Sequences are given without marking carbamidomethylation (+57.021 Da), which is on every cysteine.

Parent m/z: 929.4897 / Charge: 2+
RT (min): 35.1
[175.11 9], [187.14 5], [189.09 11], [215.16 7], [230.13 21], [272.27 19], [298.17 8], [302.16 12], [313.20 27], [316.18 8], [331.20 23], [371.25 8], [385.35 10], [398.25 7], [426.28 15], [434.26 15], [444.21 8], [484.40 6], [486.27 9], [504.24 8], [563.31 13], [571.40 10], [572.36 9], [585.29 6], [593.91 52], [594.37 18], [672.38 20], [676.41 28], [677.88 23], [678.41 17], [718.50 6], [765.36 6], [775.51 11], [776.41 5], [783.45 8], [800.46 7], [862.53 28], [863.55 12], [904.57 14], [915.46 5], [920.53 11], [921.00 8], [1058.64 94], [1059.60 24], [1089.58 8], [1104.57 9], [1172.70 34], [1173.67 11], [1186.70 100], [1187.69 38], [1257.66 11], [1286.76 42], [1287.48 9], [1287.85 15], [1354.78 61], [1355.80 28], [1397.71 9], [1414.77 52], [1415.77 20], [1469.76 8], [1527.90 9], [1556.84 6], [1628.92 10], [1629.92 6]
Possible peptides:
#1 TQTIQNNPVSVLESATR, probability 0.99
PTMs: none; Chemical formula: C77H132N24O29; Monoisotopic mass: 1856.9592 Da; Precursor error: +3.0 ppm; Matched intensity: 49%; Protein: Aldo/keto reductase (Nmar_0937, A9A2C2); Protein positions: 267-283; Protein's organism: Nitrosopumilus maritimus; Precursor neutral mass: 1856.965 Da; Order taken from the database: T1-Q2, P8-V9, S14-T16
Ion assignments:
175.11 → y1
230.13 → b2
313.20 → b3-H2O
331.20 → b3
426.28 → b4-H2O
434.26 → y4
444.21 → b4
563.31 → y5
572.36 → b5
676.41 → y6
775.51 → y7
776.41 → y7 13C
783.45 → b7-NH3
800.46 → b7
862.53 → y8
863.55 → y8 13C
920.53 → p-H2O²⁺
1058.64 → y10
1059.60 → y10 13C
1172.70 → y11
1173.67 → y11 13C
1286.76 → y12
1397.71 → y13-NH3
1414.77 → y13
1415.77 → y13 13C
1527.90 → y14
1628.92 → y15
1629.92 → y15 13C

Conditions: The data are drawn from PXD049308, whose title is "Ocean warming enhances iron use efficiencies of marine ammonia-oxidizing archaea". Source organism: Nitrosopumilus maritimus SCM1. Conditions of this sample: strain: SCM1; material: whole cells; medium: trace metal clean medium with 1 mM ammonia. The proteins underwent trypsin digestion. Data acquired on Orbitrap Fusion. Fragment masses are of low resolution, good to about 0.5 m/z.